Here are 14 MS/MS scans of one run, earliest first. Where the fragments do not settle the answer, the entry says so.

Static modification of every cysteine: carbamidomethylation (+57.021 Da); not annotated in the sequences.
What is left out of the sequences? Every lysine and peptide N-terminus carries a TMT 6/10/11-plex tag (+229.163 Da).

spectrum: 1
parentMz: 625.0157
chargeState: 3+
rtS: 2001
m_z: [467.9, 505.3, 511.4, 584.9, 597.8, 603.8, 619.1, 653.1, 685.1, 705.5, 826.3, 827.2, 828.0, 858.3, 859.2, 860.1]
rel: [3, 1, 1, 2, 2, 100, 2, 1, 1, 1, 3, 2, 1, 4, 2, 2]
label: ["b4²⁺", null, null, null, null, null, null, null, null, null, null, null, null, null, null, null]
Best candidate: AKFESM(ox)AEEK, probable
Modifications: oxidation on M6
Elemental formula: C74[13C]12H140N15[15N]3O25S
Share of listed intensity explained: 2%
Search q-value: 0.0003

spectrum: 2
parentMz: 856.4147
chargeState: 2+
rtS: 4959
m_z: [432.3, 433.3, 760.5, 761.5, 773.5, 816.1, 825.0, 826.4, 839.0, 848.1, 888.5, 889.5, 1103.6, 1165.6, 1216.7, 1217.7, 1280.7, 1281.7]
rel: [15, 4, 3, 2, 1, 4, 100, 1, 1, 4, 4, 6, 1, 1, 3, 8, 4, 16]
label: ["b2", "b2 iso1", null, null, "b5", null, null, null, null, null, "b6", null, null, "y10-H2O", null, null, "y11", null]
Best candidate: SDPLMDTLSSM(ox)NR, probable
Modifications: oxidation on M11
Elemental formula: C66[13C]4H119N18[15N]O26S2
Share of listed intensity explained: 17%
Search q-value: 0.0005

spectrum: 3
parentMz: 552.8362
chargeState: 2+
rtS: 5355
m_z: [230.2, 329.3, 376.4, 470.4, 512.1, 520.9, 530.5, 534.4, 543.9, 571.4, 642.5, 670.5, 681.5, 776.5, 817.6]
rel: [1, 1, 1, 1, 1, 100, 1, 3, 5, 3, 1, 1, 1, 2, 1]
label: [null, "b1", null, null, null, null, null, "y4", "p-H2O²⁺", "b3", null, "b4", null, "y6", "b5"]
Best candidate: VLEVM(ox)LR, probable
Modifications: oxidation on M5
Elemental formula: C46[13C]4H90N11[15N]O13S
Share of listed intensity explained: 14%
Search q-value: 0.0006

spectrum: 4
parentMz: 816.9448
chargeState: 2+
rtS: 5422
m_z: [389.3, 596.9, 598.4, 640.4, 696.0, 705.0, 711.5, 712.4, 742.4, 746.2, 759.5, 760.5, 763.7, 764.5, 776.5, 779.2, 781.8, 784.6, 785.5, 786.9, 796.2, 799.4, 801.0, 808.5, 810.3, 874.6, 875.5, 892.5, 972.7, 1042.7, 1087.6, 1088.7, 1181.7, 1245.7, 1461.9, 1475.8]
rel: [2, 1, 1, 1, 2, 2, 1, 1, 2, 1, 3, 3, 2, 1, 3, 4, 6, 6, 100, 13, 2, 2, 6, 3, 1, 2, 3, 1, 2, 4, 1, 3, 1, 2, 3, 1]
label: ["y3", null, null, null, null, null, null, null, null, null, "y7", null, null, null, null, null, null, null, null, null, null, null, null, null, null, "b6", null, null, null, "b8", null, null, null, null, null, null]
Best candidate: GM(ox)VELVPASDTLR, likely

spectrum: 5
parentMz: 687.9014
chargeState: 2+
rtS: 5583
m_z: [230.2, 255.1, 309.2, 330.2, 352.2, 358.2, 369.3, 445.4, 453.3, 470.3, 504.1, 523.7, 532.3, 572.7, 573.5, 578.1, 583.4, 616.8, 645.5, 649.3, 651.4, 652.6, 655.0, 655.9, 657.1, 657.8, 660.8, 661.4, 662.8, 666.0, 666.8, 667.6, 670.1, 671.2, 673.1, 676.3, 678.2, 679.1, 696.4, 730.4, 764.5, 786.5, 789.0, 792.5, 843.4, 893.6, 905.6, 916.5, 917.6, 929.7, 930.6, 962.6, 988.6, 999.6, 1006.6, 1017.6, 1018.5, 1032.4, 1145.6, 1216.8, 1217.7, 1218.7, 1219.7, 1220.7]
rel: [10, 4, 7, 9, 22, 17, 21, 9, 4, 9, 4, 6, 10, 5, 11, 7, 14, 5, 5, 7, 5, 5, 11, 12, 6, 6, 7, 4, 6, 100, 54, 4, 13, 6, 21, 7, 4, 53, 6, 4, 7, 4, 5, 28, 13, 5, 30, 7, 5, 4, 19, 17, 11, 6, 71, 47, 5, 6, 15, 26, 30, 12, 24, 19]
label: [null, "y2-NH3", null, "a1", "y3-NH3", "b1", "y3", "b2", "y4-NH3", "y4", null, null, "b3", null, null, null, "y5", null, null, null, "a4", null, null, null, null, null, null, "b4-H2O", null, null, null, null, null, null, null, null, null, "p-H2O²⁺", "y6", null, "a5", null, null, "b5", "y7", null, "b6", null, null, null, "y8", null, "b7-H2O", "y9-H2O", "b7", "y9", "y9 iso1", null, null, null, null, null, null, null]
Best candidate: QSSFILTPPR, confident
Modifications: only the fixed ones
Elemental formula: C60[13C]4H104N15[15N]O17
Share of listed intensity explained: 45%
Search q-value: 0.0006

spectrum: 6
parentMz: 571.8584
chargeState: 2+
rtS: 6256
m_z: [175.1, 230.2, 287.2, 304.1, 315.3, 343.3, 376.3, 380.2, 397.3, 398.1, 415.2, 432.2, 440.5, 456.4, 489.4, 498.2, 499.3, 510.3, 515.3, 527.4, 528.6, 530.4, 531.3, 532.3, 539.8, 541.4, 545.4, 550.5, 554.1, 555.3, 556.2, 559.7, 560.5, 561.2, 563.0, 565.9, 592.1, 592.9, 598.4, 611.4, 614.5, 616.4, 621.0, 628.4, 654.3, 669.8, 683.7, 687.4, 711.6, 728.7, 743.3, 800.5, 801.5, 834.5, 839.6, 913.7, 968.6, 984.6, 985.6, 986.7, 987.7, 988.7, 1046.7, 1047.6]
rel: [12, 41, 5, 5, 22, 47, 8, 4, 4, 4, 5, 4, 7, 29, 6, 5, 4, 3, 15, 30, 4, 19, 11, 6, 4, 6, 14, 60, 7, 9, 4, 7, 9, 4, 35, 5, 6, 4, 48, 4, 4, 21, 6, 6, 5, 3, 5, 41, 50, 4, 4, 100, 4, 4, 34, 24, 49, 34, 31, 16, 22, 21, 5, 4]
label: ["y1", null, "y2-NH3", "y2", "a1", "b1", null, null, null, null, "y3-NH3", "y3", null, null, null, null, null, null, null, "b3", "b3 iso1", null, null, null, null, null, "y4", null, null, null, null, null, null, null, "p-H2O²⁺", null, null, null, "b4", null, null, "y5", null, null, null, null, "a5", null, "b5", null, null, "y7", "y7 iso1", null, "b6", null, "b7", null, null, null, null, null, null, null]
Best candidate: LALALQER, likely; else LLAALQER, unlikely

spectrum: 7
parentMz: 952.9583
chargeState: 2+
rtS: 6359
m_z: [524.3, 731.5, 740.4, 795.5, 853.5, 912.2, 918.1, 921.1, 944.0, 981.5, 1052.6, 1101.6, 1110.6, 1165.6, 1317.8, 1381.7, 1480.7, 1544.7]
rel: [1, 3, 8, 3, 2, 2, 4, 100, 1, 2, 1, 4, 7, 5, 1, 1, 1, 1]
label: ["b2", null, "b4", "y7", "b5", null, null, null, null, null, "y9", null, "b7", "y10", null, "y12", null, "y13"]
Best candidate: MYTDIQEPM(ox)FSAAR, probable
Modifications: oxidation on M9
Elemental formula: C80[13C]4H130N19[15N]O26S2
Share of listed intensity explained: 20%
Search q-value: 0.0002

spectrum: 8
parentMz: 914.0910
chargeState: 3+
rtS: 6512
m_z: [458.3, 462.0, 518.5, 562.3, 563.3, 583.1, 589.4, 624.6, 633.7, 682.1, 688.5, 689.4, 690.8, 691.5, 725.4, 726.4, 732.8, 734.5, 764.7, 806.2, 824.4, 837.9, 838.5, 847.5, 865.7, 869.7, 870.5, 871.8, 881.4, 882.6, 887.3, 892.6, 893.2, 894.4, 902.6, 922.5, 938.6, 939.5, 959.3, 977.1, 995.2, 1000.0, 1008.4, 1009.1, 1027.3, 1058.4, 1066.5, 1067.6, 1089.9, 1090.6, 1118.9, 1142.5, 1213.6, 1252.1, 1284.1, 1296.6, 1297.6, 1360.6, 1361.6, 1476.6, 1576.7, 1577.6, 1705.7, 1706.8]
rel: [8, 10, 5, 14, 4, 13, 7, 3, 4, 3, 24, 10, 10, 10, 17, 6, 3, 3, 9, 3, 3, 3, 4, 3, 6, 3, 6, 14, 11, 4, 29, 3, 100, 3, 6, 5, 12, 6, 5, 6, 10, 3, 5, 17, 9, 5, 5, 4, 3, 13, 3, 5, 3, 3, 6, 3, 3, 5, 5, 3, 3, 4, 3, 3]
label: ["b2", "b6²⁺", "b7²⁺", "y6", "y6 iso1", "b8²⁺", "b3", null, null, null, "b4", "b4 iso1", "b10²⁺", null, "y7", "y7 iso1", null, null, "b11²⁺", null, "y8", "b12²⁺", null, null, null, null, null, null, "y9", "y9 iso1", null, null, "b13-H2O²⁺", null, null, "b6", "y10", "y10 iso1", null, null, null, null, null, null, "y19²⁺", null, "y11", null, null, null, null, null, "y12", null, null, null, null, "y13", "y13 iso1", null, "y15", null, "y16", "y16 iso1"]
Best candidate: LDMVPHLETDM(ox)M(ox)QGGVYGSGGER, confident
Modifications: oxidation on M11 and oxidation on M12
Elemental formula: C111[13C]4H183N30[15N]O40S3
Share of listed intensity explained: 60%
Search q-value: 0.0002

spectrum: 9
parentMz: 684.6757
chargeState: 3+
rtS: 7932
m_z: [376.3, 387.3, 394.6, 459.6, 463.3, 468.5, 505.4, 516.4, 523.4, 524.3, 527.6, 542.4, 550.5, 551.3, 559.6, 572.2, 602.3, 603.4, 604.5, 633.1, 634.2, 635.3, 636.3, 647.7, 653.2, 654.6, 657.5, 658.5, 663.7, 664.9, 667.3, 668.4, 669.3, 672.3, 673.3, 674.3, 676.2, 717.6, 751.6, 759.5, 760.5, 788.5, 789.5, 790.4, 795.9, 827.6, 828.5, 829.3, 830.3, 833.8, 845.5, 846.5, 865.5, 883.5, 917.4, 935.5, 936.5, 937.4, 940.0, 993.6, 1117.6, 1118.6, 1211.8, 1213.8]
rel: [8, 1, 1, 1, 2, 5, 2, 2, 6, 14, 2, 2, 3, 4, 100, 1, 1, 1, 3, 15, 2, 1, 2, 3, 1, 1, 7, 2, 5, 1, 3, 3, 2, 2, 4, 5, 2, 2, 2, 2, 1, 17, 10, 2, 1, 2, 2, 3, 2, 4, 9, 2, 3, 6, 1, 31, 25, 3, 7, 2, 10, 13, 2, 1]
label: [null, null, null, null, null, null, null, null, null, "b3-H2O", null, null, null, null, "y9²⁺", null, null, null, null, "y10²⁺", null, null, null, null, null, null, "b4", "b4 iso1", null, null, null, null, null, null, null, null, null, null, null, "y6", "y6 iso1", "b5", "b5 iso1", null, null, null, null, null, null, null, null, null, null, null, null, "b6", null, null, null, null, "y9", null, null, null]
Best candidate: AIQDMFPNM(ox)DQEVIR, confident
Modifications: oxidation on M9
Elemental formula: C85[13C]4H143N22[15N]O28S2
Share of listed intensity explained: 54%
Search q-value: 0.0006

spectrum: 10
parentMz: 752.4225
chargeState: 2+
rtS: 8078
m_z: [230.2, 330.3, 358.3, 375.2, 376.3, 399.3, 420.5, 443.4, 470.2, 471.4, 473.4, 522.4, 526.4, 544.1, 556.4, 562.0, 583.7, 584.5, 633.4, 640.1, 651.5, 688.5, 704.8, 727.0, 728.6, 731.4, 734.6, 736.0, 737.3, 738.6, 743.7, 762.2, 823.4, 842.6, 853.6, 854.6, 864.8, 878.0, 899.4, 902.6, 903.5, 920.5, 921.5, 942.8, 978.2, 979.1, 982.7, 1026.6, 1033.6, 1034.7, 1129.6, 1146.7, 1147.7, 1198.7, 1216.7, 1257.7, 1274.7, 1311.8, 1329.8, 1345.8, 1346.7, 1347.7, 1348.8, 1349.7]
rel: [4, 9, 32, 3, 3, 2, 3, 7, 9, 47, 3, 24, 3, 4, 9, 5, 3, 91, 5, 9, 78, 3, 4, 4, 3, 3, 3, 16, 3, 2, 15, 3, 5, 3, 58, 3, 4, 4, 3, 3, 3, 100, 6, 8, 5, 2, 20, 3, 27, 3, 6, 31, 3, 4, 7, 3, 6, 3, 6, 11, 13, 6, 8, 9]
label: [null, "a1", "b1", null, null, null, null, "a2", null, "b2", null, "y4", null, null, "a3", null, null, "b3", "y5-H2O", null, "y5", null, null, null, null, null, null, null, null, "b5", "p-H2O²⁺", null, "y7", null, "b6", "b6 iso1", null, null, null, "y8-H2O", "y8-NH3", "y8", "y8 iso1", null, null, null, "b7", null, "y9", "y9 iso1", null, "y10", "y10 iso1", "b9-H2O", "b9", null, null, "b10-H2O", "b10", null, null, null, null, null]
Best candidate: QLLPGDEFSLR, confident
Modifications: only the fixed ones
Elemental formula: C65[13C]4H111N16[15N]O20
Share of listed intensity explained: 76%
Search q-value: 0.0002

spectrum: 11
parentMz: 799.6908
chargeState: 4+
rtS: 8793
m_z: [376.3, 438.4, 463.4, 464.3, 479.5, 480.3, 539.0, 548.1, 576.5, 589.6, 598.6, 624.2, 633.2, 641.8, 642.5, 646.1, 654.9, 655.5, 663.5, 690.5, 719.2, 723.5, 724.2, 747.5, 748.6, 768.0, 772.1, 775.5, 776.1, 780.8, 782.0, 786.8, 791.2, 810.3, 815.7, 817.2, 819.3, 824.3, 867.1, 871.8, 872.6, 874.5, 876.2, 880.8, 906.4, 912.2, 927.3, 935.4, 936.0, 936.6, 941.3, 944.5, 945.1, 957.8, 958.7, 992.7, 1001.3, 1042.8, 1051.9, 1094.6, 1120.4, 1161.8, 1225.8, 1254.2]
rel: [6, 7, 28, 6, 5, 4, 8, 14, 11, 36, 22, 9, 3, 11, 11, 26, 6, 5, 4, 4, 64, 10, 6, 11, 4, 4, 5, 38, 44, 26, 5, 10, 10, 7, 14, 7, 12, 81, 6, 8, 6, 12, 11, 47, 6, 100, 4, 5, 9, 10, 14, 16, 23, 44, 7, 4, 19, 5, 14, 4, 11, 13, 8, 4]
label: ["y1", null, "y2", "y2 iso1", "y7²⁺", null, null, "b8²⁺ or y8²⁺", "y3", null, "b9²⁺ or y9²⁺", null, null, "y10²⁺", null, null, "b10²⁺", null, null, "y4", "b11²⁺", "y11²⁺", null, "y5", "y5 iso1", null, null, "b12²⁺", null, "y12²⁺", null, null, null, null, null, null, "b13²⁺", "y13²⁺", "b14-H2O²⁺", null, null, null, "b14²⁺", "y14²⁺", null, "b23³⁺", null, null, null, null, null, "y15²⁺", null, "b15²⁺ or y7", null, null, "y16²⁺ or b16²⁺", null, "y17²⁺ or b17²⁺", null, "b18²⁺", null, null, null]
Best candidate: HLPTISSETLQLSNYSTHPIGNLSK, confident
Modifications: only the fixed ones
Elemental formula: C136[13C]8H233N35[15N]2O44
Share of listed intensity explained: 63%
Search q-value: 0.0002

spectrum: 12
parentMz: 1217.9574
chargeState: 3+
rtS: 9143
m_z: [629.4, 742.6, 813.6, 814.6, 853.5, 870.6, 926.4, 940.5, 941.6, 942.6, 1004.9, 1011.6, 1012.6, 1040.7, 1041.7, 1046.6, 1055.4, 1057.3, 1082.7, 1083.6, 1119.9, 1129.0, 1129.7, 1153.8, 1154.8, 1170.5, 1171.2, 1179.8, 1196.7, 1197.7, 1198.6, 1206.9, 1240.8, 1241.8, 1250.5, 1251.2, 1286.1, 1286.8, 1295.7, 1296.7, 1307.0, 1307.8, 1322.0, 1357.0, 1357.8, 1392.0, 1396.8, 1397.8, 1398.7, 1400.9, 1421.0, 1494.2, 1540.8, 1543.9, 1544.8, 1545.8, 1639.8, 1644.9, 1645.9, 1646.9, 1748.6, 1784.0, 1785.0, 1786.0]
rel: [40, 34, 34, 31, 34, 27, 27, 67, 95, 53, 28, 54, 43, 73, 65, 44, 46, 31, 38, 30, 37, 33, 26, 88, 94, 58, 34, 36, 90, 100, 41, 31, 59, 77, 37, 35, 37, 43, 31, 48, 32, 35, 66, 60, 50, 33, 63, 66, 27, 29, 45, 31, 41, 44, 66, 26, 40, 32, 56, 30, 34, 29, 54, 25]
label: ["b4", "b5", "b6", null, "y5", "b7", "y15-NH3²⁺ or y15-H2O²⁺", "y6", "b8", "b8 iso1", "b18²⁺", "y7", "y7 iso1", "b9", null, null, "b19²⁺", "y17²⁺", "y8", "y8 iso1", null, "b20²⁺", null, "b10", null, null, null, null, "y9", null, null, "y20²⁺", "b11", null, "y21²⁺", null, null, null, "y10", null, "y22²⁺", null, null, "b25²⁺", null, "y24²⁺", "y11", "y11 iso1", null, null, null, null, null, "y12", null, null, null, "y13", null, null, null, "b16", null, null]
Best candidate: GTLQLAGAVISPSDEDSHTFTVNAASGEQYK, confident
Modifications: only the fixed ones
Elemental formula: C153[13C]8H253N39[15N]2O55
Share of listed intensity explained: 50%
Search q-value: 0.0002

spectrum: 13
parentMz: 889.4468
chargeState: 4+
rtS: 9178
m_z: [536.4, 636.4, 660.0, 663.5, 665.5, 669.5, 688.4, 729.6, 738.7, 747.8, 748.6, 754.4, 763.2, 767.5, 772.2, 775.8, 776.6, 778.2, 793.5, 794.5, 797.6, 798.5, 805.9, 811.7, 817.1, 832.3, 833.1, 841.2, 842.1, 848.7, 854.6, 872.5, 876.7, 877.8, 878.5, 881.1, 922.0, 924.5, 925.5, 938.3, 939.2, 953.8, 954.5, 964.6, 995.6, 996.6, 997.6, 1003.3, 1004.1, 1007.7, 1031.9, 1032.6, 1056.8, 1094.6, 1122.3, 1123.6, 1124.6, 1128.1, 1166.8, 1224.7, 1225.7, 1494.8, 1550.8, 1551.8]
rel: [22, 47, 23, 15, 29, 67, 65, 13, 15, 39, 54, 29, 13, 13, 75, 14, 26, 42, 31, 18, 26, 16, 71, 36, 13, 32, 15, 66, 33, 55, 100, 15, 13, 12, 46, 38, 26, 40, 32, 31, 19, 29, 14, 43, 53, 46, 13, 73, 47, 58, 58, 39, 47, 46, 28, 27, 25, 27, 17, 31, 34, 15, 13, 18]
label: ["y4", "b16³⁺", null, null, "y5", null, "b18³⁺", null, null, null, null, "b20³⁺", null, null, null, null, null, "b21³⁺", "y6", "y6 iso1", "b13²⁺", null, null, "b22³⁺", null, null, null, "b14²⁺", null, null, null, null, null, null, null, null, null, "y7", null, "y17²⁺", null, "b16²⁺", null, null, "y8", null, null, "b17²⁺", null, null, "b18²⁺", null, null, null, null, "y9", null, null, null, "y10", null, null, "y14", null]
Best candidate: FLSGTSPHGTNQHSPQVGPTATQAMQEFLTR, probable
Modifications: only the fixed ones
Elemental formula: C151[13C]4H241N44[15N]O49S
Share of listed intensity explained: 35%
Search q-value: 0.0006

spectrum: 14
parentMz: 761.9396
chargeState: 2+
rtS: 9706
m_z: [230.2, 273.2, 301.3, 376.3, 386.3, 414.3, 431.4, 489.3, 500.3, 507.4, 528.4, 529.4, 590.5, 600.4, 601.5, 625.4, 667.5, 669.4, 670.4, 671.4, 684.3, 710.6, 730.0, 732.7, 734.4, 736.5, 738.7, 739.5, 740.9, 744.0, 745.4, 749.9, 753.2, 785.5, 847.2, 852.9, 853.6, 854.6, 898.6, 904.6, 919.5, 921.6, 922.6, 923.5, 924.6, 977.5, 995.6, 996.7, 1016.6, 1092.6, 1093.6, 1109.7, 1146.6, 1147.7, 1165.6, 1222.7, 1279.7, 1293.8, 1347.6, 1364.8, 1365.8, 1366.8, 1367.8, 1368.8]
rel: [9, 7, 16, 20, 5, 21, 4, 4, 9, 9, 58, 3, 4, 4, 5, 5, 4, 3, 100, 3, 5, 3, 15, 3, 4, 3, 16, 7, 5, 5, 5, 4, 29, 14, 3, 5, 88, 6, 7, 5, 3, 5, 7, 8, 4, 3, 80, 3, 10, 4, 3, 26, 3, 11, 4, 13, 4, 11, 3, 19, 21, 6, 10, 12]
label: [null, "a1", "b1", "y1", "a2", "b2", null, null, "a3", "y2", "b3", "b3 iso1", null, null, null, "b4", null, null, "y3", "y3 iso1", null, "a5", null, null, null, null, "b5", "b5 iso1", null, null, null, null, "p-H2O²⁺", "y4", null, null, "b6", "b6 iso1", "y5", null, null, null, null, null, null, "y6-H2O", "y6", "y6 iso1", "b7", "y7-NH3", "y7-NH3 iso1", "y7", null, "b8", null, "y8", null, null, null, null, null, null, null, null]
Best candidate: ALNPLDYMK, confident
Modifications: only the fixed ones
Elemental formula: C64[13C]8H117N13[15N]2O18S
Share of listed intensity explained: 73%
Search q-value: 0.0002

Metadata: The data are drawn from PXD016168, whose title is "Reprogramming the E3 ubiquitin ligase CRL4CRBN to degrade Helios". The sample analysed here came from Homo sapiens. Experimental condition: run type: fraction series; strain: Jurkat; material: cells; health: T-cell acute lymphoblastic leukemia cell line; time: 4 hours; tmt channels: vehicle (DMSO) x3, ALV1 1 µM, ALV2 1 µM; fraction: 22. The digest was prepared with trypsin. Run on Orbitrap Fusion Lumos, fragmented with CID. The fragment scans are low resolution (about ±0.5 m/z).